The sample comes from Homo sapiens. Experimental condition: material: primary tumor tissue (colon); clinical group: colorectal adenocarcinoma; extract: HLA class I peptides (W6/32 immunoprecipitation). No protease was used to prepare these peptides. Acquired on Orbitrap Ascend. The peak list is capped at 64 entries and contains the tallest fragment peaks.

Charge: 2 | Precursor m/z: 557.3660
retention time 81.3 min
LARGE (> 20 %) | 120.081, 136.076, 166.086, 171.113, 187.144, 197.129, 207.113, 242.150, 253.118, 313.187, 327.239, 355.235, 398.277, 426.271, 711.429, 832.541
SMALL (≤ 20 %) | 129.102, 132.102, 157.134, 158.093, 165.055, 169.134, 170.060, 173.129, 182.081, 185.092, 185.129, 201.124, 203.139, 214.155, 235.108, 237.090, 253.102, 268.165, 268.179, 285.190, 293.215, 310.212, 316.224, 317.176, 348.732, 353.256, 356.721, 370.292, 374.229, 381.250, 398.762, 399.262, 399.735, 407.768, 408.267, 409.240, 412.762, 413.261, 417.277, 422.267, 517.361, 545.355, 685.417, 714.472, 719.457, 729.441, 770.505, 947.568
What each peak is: {"y1 +I": 132.10, "y2 +A": 203.14, "y3 +L": 316.22, "b2 +AL": 185.13, "b4 +LG": 355.24, "y4-H2O": 399.26, "a2": 157.13, "a4": 327.24}
Proposed sequence: ALLGLTKTLAI
Probability correct: 90%
Molecular formula: C52H96N12O14
Theoretical neutral mass: 1112.7169 Da
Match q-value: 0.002
Organism: Homo sapiens
Measured neutral mass: 1112.717 Da
Order not fixed by the main ion series: A1-L2, L3-G4, L5-T8